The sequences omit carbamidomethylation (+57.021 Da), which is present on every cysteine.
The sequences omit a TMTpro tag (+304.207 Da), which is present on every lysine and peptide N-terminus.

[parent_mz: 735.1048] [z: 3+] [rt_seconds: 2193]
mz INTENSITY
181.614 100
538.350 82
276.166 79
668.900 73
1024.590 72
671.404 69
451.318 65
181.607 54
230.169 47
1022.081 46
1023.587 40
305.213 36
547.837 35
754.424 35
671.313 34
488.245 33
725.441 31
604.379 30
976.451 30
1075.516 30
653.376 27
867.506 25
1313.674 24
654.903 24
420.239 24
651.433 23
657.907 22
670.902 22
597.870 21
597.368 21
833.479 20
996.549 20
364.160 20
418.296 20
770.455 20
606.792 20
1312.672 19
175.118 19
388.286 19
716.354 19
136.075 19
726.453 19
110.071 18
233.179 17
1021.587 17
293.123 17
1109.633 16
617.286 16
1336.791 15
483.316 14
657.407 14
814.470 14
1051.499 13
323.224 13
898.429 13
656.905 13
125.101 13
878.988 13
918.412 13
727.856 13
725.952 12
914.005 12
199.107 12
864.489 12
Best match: DKLELEITDSK - 99%
Elemental formula: C79[13C]21H170N16[15N]6O31
Share of listed intensity explained: 31%
Species: Homo sapiens
Stretches of unproven order: K2-L3
Peaks accounted for: 305.213 whole tag; 420.239 b1; 451.318 y1; 483.316 b3^2+; 538.350 y2; 547.837 b4^2+; 604.379 b5^2+; 653.376 y3; 668.900 b6^2+; 725.441 b7^2+; 754.424 y4; 833.479 b9^2+; 867.506 y5; 996.549 y6; 1109.633 y7; 1336.791 b6
Likely also present: LGPGRPLPTFPTSECTSDVEPDTR/4 at m/z 734.12, with 175.118 y1; 276.166 y2; 488.245 y4; 617.286 y5; 716.354 y6; 918.412 y8

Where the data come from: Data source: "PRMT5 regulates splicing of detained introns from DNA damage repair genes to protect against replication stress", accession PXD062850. The sample originates from Homo sapiens. Recorded for this sample: material: Merkel cell carcinoma cells. Protein digestion was performed with trypsin. MS/MS on Orbitrap Eclipse, fragmentation by HCD.